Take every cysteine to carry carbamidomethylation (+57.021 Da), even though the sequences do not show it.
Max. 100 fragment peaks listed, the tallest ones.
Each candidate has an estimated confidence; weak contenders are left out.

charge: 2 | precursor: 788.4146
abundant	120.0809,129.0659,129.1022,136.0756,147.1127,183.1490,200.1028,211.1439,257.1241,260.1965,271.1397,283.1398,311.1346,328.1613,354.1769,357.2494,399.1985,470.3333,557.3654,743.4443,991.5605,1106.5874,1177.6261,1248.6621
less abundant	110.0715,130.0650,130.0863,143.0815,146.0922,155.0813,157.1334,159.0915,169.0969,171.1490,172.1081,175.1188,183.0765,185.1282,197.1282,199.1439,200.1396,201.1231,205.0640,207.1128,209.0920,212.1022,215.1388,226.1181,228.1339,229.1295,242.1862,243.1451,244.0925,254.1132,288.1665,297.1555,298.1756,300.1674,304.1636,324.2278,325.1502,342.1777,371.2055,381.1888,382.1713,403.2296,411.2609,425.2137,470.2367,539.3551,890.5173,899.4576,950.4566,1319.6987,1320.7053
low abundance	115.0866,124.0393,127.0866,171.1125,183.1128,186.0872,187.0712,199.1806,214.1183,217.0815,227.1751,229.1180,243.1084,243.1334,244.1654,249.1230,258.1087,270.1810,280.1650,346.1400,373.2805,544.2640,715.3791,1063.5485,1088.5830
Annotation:
- 147.1127: y1 +K
- 260.1965: y2 +L
- 373.2805: y3 +I
- 470.3333: y4 +P
- 557.3654: y5 +S
- 743.4443: y6 +W
- 890.5173: y7 +F
- 991.5605: y8 +T
- 1106.5874: y9 +D
- 1177.6261: y10 +A
- 1248.6621: y11 +A
- 1319.6987: y12 +A
- 129.0659: b2 +GA
- 257.1241: b3 +Q
- 328.1613: b4 +A
- 399.1985: b5 +A
- 470.2367: b6 +A
- 129.1022: y1-H2O
- 130.0863: y1-NH3
- 242.1862: y2-H2O
- 539.3551: y5-H2O
- 1088.5830: y9-H2O
- 715.3791: y13-H2O^2
- 311.1346: b4-NH3
- 381.1888: b5-H2O
- 382.1713: b5-NH3
- 229.1295: a3
- 300.1674: a4
- 371.2055: a5
- 115.0866: int AA-CO
- 143.0815: int AA
- 172.1081: int AQ-CO
- 183.1490: int PI-CO
- 187.0712: int AD
- 199.1806: int IL-CO
- 200.1028: int AQ
- 211.1439: int PI
- 214.1183: int AAA
- 217.0815: int DT
- 227.1751: int IL
- 249.1230: int TF
- 258.1087: int AAD
- 271.1397: int AQA
- 280.1650: int SPI-H2O
- 298.1756: int SPI
- 324.2278: int PIL
- 342.1777: int AQAA
- 411.2609: int SPIL
- 120.0809: immonium F
- 159.0915: immonium W
- 1320.7053: y12 isotope
Ranked matches:
* GAQAAADTFWSPILK: near certain, 99%
Modified residues: none
Theoretical neutral mass: 1574.8093 Da
Intensity explained: 70%
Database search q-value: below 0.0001
Species: Aliivibrio salmonicida
Precursor neutral mass: 1574.815 Da

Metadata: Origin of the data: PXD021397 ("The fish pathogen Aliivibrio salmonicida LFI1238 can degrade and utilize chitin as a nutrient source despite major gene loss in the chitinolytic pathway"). Organism: Aliivibrio salmonicida LFI1238. Experimental condition: strain: LFI1238; medium: minimal medium with 1% beta-chitin as sole carbon source; time: mid-exponential phase. Protease used: trypsin. Instrument: Q Exactive; fragmentation: HCD.